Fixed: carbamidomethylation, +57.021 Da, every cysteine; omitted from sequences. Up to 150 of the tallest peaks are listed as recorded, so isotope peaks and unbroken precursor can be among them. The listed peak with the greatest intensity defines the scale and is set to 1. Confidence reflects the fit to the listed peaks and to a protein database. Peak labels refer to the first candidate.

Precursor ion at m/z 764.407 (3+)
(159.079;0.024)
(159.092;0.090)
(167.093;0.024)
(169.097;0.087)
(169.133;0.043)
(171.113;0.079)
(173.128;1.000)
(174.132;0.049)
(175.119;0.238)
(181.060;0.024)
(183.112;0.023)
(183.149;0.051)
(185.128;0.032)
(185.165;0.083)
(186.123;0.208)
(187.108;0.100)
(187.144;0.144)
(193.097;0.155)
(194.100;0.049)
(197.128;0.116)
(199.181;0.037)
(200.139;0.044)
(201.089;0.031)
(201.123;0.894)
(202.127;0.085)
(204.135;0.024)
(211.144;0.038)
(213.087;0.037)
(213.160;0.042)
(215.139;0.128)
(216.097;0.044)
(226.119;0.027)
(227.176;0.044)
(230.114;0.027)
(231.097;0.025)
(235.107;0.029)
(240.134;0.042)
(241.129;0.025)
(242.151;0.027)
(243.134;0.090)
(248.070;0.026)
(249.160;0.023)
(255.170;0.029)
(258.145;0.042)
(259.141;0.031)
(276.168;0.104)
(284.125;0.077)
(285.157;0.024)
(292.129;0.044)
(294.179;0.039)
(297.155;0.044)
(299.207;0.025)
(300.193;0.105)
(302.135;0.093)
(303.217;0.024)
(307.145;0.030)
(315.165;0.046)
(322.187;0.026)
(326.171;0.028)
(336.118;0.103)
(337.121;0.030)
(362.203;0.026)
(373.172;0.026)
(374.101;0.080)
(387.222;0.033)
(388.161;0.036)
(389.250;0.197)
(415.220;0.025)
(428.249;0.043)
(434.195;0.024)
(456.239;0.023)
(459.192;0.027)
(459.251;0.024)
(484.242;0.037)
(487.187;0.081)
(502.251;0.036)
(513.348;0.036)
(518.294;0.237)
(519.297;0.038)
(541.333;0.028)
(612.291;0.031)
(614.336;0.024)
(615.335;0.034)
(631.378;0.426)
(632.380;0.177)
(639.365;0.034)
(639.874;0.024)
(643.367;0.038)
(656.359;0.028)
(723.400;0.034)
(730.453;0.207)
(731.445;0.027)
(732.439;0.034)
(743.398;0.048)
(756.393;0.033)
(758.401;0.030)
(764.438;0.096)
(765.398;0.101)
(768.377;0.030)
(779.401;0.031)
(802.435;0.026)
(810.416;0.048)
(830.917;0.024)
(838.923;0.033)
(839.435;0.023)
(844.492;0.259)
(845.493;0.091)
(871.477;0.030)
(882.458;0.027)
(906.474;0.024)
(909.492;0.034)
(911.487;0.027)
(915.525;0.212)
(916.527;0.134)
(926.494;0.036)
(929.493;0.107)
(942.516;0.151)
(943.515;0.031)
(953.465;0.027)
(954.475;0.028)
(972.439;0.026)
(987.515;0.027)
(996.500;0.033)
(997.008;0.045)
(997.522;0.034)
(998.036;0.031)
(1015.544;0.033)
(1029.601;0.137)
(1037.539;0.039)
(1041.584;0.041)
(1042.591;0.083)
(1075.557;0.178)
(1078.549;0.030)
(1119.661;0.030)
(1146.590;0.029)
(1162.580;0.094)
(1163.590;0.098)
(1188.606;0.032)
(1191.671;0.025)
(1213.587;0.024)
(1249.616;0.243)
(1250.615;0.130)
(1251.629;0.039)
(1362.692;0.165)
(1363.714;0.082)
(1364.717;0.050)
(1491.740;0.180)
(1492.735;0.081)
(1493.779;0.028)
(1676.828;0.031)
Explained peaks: 169.097 [internal VS-H2O], 171.113 [internal IG], 173.128 [a2], 174.132 [a2 iso1], 175.119 [y1], 183.112 [b2-H2O], 185.165 [internal LV-CO], 186.123 [y3-H2O++], 187.108 [internal VS], 187.144 [internal LT-CO], 197.128 [internal LT-H2O], 201.123 [b2], 202.127 [b2 iso1], 213.160 [internal LV], 215.139 [internal LT], 240.134 [internal KE-H2O], 243.134 [internal EL], 248.070 [internal SC], 258.145 [internal KE], 259.141 [y2-NH3], 276.168 [y2], 284.125 [internal VSD-H2O], 285.157 [internal ANV], 297.155 [internal GKE-H2O], 299.207 [internal IGK], 300.193 [b3], 302.135 [internal VSD], 315.165 [internal GKE], 373.172 [internal SDIG], 387.222 [b4], 389.250 [y3], 415.220 [internal LVSD], 428.249 [internal IGKE], 456.239 [b9-H2O++], 484.242 [b5-H2O], 502.251 [b5], 518.294 [y4], 519.297 [y4 iso1], 615.335 [b6], 631.378 [y5], 632.380 [y5 iso1], 730.453 [y6], 758.401 [precursor-H2O+++], 810.416 [y14++], 830.917 [b16++], 838.923 [y15++], 844.492 [y7], 845.493 [y7 iso1], 911.487 [b9-H2O], 915.525 [y8], 916.527 [y8 iso1], 929.493 [b9], 987.515 [y18-H2O++], 996.500 [y18++], 997.008 [y18++ iso1], 1037.539 [y19-NH3++], 1042.591 [b10], 1075.557 [y9], 1162.580 [y10], 1163.590 [y10 iso1], 1249.616 [y11], 1250.615 [y11 iso1], 1362.692 [y12], 1491.740 [y13], 1492.735 [y13 iso1]
Suggested sequence: SLVSDIGKELSSCANVLELTR, probability 0.90
Mods: only the fixed ones | Molecular formula: C96H167N27O35S | Explained intensity: 70% | Cleavages seen: 19 of 20 | Source protein: Pseudouridylate synthase TRUB1 (TRUB1, Q8WWH5) | Species: Homo sapiens | Residues the ladder does not order: S1-L2

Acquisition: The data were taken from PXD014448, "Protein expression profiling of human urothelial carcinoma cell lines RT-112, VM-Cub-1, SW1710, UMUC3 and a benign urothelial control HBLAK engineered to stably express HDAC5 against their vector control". The analysed material came from Homo sapiens. Experimental condition: strain: SW1710; material: cultured cells; genotype: empty vector control; health: urothelial carcinoma; medium: DMEM GlutaMAX with 10% fetal calf serum. Digested with trypsin. The measurements used Q Exactive as the mass spectrometer and HCD for fragmentation.